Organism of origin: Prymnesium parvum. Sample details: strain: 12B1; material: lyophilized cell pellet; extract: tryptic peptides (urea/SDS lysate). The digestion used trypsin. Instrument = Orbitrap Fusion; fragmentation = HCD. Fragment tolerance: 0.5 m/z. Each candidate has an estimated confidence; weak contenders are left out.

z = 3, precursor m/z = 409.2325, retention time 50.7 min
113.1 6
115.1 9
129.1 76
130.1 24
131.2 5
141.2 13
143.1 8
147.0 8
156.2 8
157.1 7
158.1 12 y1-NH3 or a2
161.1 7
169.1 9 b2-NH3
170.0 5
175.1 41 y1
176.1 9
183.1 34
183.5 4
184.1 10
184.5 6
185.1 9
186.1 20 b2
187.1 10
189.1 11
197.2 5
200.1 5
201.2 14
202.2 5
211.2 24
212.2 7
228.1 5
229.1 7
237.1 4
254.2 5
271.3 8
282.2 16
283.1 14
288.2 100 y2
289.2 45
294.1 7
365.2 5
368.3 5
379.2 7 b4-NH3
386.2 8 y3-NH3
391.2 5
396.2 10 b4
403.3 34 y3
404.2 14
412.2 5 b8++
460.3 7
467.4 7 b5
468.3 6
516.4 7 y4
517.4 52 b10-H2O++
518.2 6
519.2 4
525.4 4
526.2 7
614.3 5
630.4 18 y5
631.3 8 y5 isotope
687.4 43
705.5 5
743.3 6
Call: GKPLAENLDLR
Match confidence: high, 99%
Calculated mass: 1224.6826 Da
Precursor error: -5.7 ppm
Backbone bonds with an ion: 8 of 10
Organism: Prymnesium parvum
Order taken from the database: G1-K2, P3-L4